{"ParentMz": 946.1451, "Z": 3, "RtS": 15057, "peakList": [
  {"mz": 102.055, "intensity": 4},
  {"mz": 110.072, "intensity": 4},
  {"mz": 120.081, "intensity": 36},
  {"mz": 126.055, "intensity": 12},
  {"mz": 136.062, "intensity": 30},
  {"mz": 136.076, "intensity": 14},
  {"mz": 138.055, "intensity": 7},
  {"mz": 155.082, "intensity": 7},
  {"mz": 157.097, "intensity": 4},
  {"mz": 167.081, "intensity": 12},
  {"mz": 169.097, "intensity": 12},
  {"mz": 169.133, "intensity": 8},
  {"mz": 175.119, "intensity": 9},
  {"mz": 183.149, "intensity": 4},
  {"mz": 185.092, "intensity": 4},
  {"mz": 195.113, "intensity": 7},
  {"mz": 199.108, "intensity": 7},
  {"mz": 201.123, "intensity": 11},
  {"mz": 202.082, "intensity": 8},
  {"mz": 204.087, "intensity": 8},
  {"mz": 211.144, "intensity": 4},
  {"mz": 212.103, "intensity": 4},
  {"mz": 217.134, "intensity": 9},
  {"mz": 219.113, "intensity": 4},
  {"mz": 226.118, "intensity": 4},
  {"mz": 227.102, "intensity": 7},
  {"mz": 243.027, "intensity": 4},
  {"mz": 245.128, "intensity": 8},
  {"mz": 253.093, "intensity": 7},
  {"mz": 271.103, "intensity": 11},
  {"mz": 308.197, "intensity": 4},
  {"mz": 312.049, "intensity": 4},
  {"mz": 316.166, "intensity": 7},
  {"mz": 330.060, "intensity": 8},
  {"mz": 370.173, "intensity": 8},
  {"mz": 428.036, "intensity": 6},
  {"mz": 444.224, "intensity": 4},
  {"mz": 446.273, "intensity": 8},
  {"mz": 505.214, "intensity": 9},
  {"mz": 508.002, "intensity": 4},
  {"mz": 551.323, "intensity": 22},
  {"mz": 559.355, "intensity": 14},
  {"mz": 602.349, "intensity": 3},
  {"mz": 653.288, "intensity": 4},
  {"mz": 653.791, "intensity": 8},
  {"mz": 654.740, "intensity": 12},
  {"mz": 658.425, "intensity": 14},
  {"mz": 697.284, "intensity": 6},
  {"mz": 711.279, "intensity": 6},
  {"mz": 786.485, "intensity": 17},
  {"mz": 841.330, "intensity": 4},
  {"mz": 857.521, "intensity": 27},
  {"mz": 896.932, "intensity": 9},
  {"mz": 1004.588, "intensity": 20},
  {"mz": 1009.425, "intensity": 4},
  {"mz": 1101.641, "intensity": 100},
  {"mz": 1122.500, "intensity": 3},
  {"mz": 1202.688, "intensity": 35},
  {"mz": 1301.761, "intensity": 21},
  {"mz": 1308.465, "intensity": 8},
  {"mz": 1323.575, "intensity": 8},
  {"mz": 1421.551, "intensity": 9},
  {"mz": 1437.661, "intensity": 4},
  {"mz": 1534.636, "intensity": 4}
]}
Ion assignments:
  175.119 y1
  446.273 y4
  559.355 y5
  658.425 y6
  786.485 y7
  857.521 y8
  1004.588 y9
  1101.641 y10
  551.323 y10²⁺
  1202.688 y11
  1301.761 y12
  157.097 int PS-CO
  167.081 int PS-H2O
  183.149 int LP-CO
  185.092 int PS
  199.108 int TP
  201.123 int SL
  211.144 int LP
  217.134 int PF-CO
  219.113 int FA
  245.128 int PF
  316.166 int PFA
  444.224 int PFAQ
  102.055 immonium E
  110.072 immonium H
  120.081 immonium F
Rank 1: [Acetyl]-NSSLPSEQHGDDLIVTPFAQVLASLR
Conf.: 90%
Other possibilities: n/a
Mods: acetylation on the N-terminus
Theoretical neutral mass: 2835.4403 Da
Mass error: -9.4 ppm
Matched intensity: 59%
Source protein: 3',5'-cyclic-AMP phosphodiesterase 4B (PDE4B, Q07343)
Organism: Homo sapiens
Residues whose order the peaks leave open: N1-I14, A23-L25

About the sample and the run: The sample comes from Homo sapiens. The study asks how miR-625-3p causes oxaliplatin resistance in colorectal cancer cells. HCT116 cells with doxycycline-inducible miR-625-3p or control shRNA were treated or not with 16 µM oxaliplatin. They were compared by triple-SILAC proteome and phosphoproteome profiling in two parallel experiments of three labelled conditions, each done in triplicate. Conditions of this sample: strain: HCT116; material: cells; medium: SILAC RPMI 1640 with dialysed fetal bovine serum; extract: TiO2 phosphopeptide enrichment; method: triple SILAC, Q Exactive DDA Top10 phosphoproteome. Proteolytic enzyme: trypsin. MS2 fragmentation method: HCD.